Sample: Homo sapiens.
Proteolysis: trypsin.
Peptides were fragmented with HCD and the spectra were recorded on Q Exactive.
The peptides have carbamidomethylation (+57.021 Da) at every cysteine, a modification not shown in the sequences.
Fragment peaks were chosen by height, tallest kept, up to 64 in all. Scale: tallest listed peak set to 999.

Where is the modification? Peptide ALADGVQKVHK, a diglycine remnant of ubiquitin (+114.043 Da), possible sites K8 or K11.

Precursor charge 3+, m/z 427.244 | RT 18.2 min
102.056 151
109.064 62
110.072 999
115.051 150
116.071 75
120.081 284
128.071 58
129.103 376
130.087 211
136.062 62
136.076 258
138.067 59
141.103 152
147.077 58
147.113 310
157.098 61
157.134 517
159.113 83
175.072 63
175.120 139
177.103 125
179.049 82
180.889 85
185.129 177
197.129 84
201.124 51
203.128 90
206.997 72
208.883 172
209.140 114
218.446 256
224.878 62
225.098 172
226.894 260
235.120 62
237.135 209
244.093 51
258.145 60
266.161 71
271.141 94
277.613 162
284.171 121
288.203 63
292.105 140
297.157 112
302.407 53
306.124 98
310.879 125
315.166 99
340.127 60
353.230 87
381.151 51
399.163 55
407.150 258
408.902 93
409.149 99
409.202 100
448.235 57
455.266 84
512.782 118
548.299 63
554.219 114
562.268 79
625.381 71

K8 is the site: ALADGVQK(+114.04)VHK. What is seen for y1+ at 147.113 and y2+ at 284.171 fits K8 and does not fit K11.

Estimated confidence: 99%
Peak annotations: 110.07 Imm-H; 129.10 y1-H2O+; 130.09 y1-NH3+; 147.11 y1+; 157.13 a2+; 185.13 b2+; 244.09 ADG internal; 266.16 y2-H2O+; 284.17 y2+; 455.27 y7++; 512.78 y8++; 548.30 y9++; 625.38 y4+